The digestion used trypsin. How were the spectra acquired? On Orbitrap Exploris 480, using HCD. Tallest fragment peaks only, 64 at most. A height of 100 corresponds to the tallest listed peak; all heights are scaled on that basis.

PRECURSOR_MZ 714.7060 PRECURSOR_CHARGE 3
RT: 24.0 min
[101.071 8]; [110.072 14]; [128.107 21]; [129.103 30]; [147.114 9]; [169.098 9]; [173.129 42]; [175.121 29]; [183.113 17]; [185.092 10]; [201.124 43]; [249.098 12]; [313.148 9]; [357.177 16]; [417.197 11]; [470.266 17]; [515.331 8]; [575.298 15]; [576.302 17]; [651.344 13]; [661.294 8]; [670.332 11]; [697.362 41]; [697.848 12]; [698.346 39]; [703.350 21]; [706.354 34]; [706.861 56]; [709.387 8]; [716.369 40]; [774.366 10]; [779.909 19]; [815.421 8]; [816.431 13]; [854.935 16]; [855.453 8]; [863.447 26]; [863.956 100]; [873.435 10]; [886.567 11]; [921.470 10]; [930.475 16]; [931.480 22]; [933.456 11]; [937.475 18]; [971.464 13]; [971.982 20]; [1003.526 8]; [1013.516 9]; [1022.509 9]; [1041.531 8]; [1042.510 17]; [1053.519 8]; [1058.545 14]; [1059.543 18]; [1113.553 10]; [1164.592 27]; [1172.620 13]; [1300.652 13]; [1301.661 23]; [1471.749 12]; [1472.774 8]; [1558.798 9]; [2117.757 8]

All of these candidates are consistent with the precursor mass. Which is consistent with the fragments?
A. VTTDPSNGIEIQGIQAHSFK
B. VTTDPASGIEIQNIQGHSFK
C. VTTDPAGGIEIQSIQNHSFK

VTTDPASGIEIQNIQGHSFK, option B. Matched b and y ions by option: 4 for A, 11 for B and 4 for C.

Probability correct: 0.99
Marked peaks: immonium Q = 101.071 | immonium H = 110.072 | y1-H2O = 129.103 | y1 = 147.114 | a2 = 173.129 | b2-H2O = 183.113 | b2 = 201.124 | internal PASG = 313.148 | b4 = 417.197 | y5 = 575.298 | y6 = 703.350 | y7 = 816.431 | y16-NH3 2+ = 854.935 | y16 2+ = 863.447 | y8 = 930.475 | b10 = 971.464 | y19-NH3 2+ = 1013.516 | y9-NH3 = 1041.531 | y9 = 1058.545 | y9 isotope = 1059.543 | y11 = 1300.652